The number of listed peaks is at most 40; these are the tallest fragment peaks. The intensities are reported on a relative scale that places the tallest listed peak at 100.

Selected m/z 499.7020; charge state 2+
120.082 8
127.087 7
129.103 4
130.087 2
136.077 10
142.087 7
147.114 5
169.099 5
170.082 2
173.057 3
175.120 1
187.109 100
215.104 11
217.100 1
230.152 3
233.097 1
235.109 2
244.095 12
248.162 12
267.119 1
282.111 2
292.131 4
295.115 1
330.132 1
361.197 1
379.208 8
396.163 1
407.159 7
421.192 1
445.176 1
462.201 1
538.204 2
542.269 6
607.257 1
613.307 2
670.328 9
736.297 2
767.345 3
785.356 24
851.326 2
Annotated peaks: 175.120 [y1 +R]; 421.192 [y3 +MD]; 607.257 [y5 +AD]; 736.297 [y6 +E]; 851.326 [y7 +D]; 445.176 [b4-H2O]; 235.109 [a2]; 120.082 [immonium F]
Plausible peptides:
1. FDEADMDR (prob. 0.90)
Modified residues: none; Elemental formula: C40H59N11O17S; Mass error: +8.3 ppm; Bonds covered: 5 of 7; Neutral mass: 997.389 Da; Residues whose order the peaks leave open: A4-D5, M6-D7
Probably co-isolated: DVDGAYMTK (2+), giving 147.114 [y1]; 215.104 [b2]; 248.162 [y2]; 330.132 [b3]; 542.269 [y4]; 613.307 [y5]; 670.328 [y6]; 785.356 [y7]

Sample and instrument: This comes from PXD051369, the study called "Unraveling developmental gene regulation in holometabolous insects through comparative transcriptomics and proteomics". Taxon: Bombyx mori. Conditions of this sample: material: whole animal; time: egg, freshly laid (white); stage: egg. Proteins were proteolysed with trypsin. Precursors were fragmented using HCD; instrument: Orbitrap Exploris 480.